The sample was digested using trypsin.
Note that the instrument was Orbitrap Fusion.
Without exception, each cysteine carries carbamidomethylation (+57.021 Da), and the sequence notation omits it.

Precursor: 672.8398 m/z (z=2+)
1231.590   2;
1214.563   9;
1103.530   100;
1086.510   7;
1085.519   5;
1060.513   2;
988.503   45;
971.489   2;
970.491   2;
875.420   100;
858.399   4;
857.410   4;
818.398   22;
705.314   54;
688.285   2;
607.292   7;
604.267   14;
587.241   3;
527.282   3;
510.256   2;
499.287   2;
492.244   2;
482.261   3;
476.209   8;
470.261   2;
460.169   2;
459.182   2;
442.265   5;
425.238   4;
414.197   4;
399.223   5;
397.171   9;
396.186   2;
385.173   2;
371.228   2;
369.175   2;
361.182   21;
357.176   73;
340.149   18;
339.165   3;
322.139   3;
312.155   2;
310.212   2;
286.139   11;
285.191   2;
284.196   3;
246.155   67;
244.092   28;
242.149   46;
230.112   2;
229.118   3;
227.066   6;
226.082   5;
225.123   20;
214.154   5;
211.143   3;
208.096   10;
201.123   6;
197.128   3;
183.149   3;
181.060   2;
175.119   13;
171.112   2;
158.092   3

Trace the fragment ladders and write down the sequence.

Since the precursor at m/z 672.8398 has charge 2+, its neutral mass is 1343.665 Da.

Take water plus a proton (19.018) as the start and read the y series from the C-terminus:
y1 175.119: +156.101 = R
y2 246.155: +71.036 = A
y3 361.182: +115.027 = D
y4 476.209: +115.027 = D
y5 604.267: +128.058 = Q
y6 705.314: +101.047 = T
y7 818.398: +113.084 = L/I
y8 875.420: +57.022 = G
y9 988.503: +113.083 = L/I
y10 1103.530: +115.027 = D
y11 1231.590: +128.060 = Q
Taking the last y ion from MH+ leaves 113.08 = L/I

b-ion series, N-terminus onward, starting at 1.007 (a proton):
b2 242.149: +241.142 = a gap (could be L/I + Q, in either order)
b3 357.176: +115.027 = D
b4 470.261: +113.085 = L/I
b5 527.282: +57.021 = G

Matched peptide: LQDLGLTQDDAR. Calculated mass: 1343.668 Da. The steps do not tell L from I, so the letters chosen there are not shown by the ladders.

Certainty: 99%
Annotation: 158.09 [y1-NH3], 171.11 [int LG], 175.12 [y1], 201.12 [int DL-CO], 214.15 [a2], 225.12 [b2-NH3], 229.12 [int DL], 230.11 [int TQ], 242.15 [b2], 244.09 [int QD], 246.16 [y2], 284.20 [int LGL], 286.14 [int DLG], 339.17 [b3-H2O], 340.15 [b3-NH3], 357.18 [b3], 361.18 [y3], 399.22 [int DLGL], 414.20 [int QDLG], 442.27 [a4], 459.18 [y4-NH3], 460.17 [int TQDD], 470.26 [b4], 476.21 [y4], 499.29 [a5], 510.26 [b5-NH3], 527.28 [b5], 587.24 [y5-NH3], 604.27 [y5], 607.29 [y11-H2O²⁺], 688.29 [y6-NH3], 705.31 [y6], 818.40 [y7], 857.41 [y8-H2O], 858.40 [y8-NH3], 875.42 [y8], 970.49 [y9-H2O], 971.49 [y9-H2O 13C], 988.50 [y9], 1085.52 [y10-H2O], 1086.51 [y10-NH3], 1103.53 [y10], 1214.56 [y11-NH3], 1231.59 [y11]